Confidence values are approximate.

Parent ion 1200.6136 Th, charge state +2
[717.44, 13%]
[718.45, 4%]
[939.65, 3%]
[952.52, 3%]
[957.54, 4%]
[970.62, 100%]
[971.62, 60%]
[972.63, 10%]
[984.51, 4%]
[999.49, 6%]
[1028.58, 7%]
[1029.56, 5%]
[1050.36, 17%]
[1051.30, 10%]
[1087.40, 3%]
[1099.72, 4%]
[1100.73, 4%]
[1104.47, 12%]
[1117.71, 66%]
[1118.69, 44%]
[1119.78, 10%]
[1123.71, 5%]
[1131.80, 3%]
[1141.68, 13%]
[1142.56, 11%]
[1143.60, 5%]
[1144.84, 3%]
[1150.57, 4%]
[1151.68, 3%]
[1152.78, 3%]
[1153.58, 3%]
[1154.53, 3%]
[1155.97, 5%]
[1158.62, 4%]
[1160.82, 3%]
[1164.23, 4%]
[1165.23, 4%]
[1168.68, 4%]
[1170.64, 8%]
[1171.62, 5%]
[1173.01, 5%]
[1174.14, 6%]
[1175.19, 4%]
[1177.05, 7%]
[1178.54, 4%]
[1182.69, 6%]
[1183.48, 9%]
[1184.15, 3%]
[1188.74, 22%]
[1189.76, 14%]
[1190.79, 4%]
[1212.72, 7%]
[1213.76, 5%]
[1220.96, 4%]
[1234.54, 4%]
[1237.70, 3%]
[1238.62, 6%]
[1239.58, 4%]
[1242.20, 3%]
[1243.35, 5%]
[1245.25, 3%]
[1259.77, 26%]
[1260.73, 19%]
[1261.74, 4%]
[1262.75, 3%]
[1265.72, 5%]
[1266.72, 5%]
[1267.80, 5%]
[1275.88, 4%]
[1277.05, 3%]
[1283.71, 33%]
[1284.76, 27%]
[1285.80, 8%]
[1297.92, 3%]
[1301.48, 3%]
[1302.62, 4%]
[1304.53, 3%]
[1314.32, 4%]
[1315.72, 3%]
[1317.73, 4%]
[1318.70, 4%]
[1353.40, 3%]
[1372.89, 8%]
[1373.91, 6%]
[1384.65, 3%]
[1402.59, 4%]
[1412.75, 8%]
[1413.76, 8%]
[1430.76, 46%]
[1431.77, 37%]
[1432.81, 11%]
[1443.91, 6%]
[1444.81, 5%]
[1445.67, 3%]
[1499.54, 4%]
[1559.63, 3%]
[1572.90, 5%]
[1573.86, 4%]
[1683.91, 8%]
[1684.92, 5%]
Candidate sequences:
- DISEAQALEALAAFPGVSIINDR (confidence 90%)
Theoretical neutral mass: 2399.2333 Da | Share of listed intensity explained: 68% | Backbone bonds with an ion: 8 of 22 | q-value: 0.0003 | Source protein: aspartate-semialdehyde dehydrogenase (CHLRE_09g389689v5, A8J173) | Position in protein: 289-311 | Organism: Chlamydomonas reinhardtii | Neutral mass: 2399.213 Da
Fragment annotation:
m/z 717.44: y6
m/z 970.62: y9
m/z 1117.71: y10
m/z 1188.74: y11
m/z 1259.77: y12
m/z 1372.89: y13
m/z 1443.91: y14
m/z 1572.90: y15
m/z 957.54: b9
m/z 1028.58: b10
m/z 1141.68: b11
m/z 1212.72: b12
m/z 1283.71: b13
m/z 1430.76: b14
m/z 1683.91: b17
m/z 1123.71: b11-H2O
m/z 1265.72: b13-H2O
m/z 1266.72: b13-NH3
m/z 1412.75: b14-H2O
m/z 1413.76: b14-NH3
m/z 718.45: y6 iso1
m/z 971.62: y9 iso1
m/z 1029.56: b10 iso1
m/z 1118.69: y10 iso1
m/z 1142.56: b11 iso1
m/z 1189.76: y11 iso1
m/z 1213.76: b12 iso1
m/z 1260.73: y12 iso1
m/z 1267.80: b13-NH3 iso1
m/z 1284.76: b13 iso1
m/z 1373.91: y13 iso1
m/z 1431.77: b14 iso1
m/z 1444.81: y14 iso1
m/z 1573.86: y15 iso1
m/z 1684.92: b17 iso1

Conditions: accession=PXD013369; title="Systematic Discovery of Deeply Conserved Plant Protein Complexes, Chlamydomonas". Species of origin: Chlamydomonas reinhardtii. Co-fractionation mass spectrometry (CF-MS) of Chlamydomonas reinhardtii native protein extracts, used to find conserved plant protein complexes. Whole-organism extract of strain UTEX 90 was separated by size exclusion and by ion exchange chromatography. An attempted nuclear extract of the cell-wall-less strain UTEX 2337 was separated by size exclusion. Each fraction was analysed by LC-MS/MS. Experimental condition: run type: fraction series; strain: UTEX 2337 (cell wall-less); material: whole cells; extract: nuclear extract (CelLytic PN kit); method: size exclusion fractionation (BioSep-SEC-s4000), Orbitrap Fusion; fraction: 34. The proteins were cleaved with trypsin. Low-resolution MS/MS; allow 0.5 m/z on fragment masses.